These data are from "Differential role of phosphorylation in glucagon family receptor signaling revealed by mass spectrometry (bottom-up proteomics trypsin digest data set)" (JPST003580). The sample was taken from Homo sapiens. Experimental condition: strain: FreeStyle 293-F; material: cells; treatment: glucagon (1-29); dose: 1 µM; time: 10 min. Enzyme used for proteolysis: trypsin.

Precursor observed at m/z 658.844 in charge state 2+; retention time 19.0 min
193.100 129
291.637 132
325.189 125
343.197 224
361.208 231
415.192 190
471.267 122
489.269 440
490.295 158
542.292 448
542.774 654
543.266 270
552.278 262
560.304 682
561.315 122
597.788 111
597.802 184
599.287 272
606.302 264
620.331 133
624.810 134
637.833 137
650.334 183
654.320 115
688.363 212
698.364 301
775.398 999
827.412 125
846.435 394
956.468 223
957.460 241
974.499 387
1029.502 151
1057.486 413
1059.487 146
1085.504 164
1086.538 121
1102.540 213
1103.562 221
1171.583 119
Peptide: TLQQASQAQVDK
Confidence: 99%
Modifications: none
Elemental formula: C54H93N17O21
Specificity: one end was not made by the enzyme
Order not fixed by the main ion series: T1-L2, V10-K12
Explained peaks: b3-H2O (325.189), b3 (343.197), y3 (361.208), int QQAS (415.192), y4 (489.269), b5 (542.292), y10-H2O++ (542.774), y10-NH3++ (543.266), y5 (560.304), prec-NH3++ (650.334), y6 (688.363), y7 (775.398), y8 (846.435), b9 (956.468), y9-NH3 (957.460), y9 (974.499), y10-NH3 (1085.504), y10 (1102.540)